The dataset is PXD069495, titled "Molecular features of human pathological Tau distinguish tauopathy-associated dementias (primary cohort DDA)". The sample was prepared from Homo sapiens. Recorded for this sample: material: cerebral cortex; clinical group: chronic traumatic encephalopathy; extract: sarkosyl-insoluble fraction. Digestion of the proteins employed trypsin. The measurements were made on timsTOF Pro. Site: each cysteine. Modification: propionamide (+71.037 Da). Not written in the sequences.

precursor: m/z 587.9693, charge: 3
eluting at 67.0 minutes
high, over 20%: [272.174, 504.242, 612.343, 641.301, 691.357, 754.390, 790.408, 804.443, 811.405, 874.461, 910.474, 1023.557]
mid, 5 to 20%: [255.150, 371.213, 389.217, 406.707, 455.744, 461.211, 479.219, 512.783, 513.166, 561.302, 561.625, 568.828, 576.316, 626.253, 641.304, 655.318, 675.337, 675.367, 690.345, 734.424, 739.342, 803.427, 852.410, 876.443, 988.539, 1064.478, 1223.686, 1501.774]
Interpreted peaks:
389.217 y3
504.242 y4
641.301 y5
754.390 y6
811.405 y7
910.474 y8
455.744 y8++
1023.557 y9
568.828 y10++
1223.686 y11
612.343 y11++
1501.774 y13
626.253 b5
739.342 b6
852.410 b7
371.213 y3-H2O
675.337 b6-CH4SO
479.219 int DYSL
513.166 int M(+15.99)DYS
Interpretation: IM(+15.99)DYSLLVGIHDVDR
Assignment confidence: 99%
Calculated mass: 1760.8767 Da; Mass error: +5.3 ppm; Residues the ladder does not order: I1-M2, D3-Y4, V13-R15